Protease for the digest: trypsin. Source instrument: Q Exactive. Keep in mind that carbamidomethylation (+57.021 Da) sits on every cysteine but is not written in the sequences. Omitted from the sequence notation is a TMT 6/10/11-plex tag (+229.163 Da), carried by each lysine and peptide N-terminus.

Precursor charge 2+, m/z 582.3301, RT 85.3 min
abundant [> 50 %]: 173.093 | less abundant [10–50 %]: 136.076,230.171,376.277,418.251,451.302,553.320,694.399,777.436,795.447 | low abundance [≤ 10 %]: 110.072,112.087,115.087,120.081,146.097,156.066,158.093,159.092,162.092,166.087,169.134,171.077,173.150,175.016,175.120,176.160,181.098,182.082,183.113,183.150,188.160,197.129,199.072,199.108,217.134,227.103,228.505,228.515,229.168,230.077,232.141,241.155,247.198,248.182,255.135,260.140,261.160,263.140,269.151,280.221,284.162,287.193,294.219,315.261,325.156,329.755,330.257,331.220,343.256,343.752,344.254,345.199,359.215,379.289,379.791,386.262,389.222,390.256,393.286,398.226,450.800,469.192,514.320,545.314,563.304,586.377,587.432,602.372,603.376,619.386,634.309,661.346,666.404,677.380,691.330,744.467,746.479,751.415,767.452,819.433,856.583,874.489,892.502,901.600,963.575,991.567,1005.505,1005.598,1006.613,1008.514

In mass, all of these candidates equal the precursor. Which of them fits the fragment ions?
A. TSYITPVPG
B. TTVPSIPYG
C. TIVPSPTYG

The answer is A. Per candidate, the matched b and y ions number 7 for A, 1 for B and 1 for C.

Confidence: high, 98%
Peak labels: y2 (173.093), tag ion (230.171), b4 (694.399), b5 (795.447), b5-H2O (777.436), Imm-Y (136.076), b2 (418.251), a3 (553.320), internal PV-CO (169.134), a4 (666.404), b1 (331.220), a5 (767.452), b3-H2O (563.304), internal TP (199.108), internal PV (197.129), a2 (390.256), a7 (963.575), b7 (991.567), b6-H2O (874.489), b6 (892.502), internal TP-H2O (181.098)